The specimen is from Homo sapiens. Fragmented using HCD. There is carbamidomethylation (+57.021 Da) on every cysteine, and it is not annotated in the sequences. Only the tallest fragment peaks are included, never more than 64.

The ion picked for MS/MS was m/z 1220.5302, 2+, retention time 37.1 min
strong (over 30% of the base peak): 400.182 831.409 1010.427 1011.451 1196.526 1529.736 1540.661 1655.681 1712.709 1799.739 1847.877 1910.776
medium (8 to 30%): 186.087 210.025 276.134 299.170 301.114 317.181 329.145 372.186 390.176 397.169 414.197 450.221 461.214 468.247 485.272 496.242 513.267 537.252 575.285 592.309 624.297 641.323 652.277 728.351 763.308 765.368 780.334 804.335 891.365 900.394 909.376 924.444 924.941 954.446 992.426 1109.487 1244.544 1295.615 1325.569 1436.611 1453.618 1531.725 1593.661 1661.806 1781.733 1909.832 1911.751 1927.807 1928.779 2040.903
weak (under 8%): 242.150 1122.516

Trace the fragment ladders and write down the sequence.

Precursor m/z = 1220.5302, charge = 2+, neutral mass = 2439.046 Da.

We read the y series from the C-terminus, starting from water plus a proton (19.018):
y? 450.221: +431.203 = an unread stretch
y? 537.252: +87.031 = S
y? 652.277: +115.025 = D
y? 780.334: +128.057 = Q
y? 909.376: +129.042 = E
y? 1010.427: +101.051 = T
y? 1109.487: +99.060 = V
y? 1196.526: +87.039 = S
y? 1325.569: +129.043 = E
y? 1453.618: +128.049 = Q
y? 1540.661: +87.043 = S
y? 1655.681: +115.020 = perhaps D
y? 1712.709: +57.028 = G
y? 1799.739: +87.030 = S
y? 1927.807: +128.068 = Q
y? 2040.903: +113.096 = L/I
Last y ion to MH+: 399.15 = an unread stretch

b series | from N-terminus | start H+ (1.007):
b? 329.145: +328.138 = an unread stretch
b? 400.182: +71.037 = A
b? 513.267: +113.085 = L/I
b? 641.323: +128.056 = Q
b? 728.351: +87.028 = S
b? 900.394: +172.043 = a gap that may be D + G (this step gives no order)
b? 1244.544: +344.150 = an unread stretch

Partial sequence: (328.138 Da)ALQSG(115.020 Da)SQESVTEQDS(431.203 Da). Leu and Ile weigh the same, so both are written L.

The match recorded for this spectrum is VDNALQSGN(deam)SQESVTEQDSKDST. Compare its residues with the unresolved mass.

The gap of 328.138 is VDN, calculated 328.138.
The gap of 115.020 is N(deam), calculated 115.027.
The gap of 431.203 is KDST, calculated 431.202.
Peptide mass: 2439.052 Da (calculated).

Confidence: 99%
Labelled peaks: y4+ at 450.221; y5+ at 537.252; y6+ at 652.277; y7+ at 780.334; y8+ at 909.376; y9+ at 1010.427; y10+ at 1109.487; y11+ at 1196.526; y12+ at 1325.569; y13+ at 1453.618; y14+ at 1540.661; y15+ at 1655.681; y16+ at 1712.709; y17+ at 1799.739; y18+ at 1927.807; y19+ at 2040.903; b3+ at 329.145; b4+ at 400.182; b5+ at 513.267; b6+ at 641.323; b7+ at 728.351; b9+ at 900.394; b12+ at 1244.544; y7-NH3+ at 763.308; y8-H2O+ at 891.365; y9-H2O+ at 992.426; y13-NH3+ at 1436.611; y17-H2O+ at 1781.733; y18-NH3+ at 1910.776; b5-NH3+ at 496.242; b6-NH3+ at 624.297; a4+ at 372.186; a5+ at 485.272; int NA at 186.087; int LQ at 242.150; int NAL at 299.170; int DNA at 301.114; int DNAL at 414.197